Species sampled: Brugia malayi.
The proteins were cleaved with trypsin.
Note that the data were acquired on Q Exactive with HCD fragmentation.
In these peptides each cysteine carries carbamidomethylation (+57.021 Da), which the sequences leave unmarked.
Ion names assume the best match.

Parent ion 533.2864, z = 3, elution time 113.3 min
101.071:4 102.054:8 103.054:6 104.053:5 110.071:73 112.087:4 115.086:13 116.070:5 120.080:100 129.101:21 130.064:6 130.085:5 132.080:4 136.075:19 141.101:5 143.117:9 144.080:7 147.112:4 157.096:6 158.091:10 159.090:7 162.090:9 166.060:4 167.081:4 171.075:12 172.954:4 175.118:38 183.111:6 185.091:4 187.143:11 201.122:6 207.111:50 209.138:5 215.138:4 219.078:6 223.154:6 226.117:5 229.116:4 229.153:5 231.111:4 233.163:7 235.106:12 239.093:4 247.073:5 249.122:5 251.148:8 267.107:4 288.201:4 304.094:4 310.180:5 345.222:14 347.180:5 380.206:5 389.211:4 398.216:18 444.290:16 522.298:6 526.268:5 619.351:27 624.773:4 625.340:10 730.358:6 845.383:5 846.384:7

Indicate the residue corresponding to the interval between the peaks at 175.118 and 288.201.
The gap equals 113.083 and corresponds to leucine or isoleucine (L/I), which has a residue mass of 113.084.

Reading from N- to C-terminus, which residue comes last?
Arginine, written R.

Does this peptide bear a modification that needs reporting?
No, none to report.

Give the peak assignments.
immonium Q at 101.071 | immonium E at 102.054 | immonium H at 110.071 | immonium R-NH3 at 112.087 | immonium F at 120.080 | internal PS-CO at 157.096 | y1-NH3 at 158.091 | internal PS-H2O at 167.081 | y1 at 175.118 | internal PS at 185.091 | internal LH-CO at 223.154 | internal PQ at 226.117 | a2 at 233.163 | internal LH at 251.148 | y2 at 288.201 | y5^2+ at 310.180 | b3-H2O at 380.206 | b3 at 398.216 | y4 at 522.298 | y5 at 619.351 | b5 at 625.340

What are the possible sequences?
FLHINPQEPSFIR, 98%
Probably co-isolated: SFIDMGVDGFHVDR [z=3] - b2 at 235.106 | y3 at 389.211 | y4 at 526.268 | y6 at 730.358 | y7 at 845.383